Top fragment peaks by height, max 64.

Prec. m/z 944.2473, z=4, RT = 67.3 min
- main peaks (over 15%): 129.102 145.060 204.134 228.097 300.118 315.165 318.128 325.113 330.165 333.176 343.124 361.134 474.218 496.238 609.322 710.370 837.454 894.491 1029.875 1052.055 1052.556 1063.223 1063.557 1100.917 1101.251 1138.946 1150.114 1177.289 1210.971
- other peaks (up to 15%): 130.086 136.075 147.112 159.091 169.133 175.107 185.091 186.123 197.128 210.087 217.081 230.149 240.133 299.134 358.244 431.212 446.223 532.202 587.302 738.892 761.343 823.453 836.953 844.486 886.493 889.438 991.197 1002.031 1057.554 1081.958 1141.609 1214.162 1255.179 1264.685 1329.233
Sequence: [Carbamyl]-TTDLLTDWEKTKPVTGNLRPEEALQALTIYEGK
Chance of being right: 99%
Formula: C167H269N43O56
Calculated monoisotopic mass: 3772.9523 Da
Intensity explained: 76%
Protein match: Cytoplasmic dynein 1 heavy chain 1 (DYNC1H1, Q14204)
Position in protein: 1254-1286
Marked peaks:
129.102 y1-H2O
130.086 y1-NH3
136.075 immonium Y
145.060 b1
147.112 y1
159.091 immonium W
169.133 int PV-CO
186.123 y2-H2O
197.128 int PV
204.134 y2
217.081 int TD
228.097 b2-H2O
230.149 int KT
315.165 y3-H2O
330.165 int TDL
333.176 y3
343.124 b3-H2O
358.244 int KTK
361.134 b3
446.223 a4
474.218 b4
496.238 y4
532.202 int TDWE
587.302 b5
609.322 y5
710.370 y6
823.453 y7
894.491 y8
991.197 y26^3+
1052.055 y19^2+
1052.556 y19^2+ 13C
1063.223 y28^3+
1063.557 y28^3+ 13C
1100.917 y29^3+
1101.251 y29^3+ 13C
1141.609 y21-NH3^2+
1150.114 y21^2+
1214.162 y22^2+
1264.685 y23^2+

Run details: This one is from Homo sapiens. Sample conditions: clinical group: histologically normal; time: fetal; material: testis; extract: basic reversed-phase peptide fractionation; method: basic reversed-phase fractionation, LTQ Orbitrap Elite; fraction: 17. Cleavage enzyme: trypsin. Fragmented using HCD.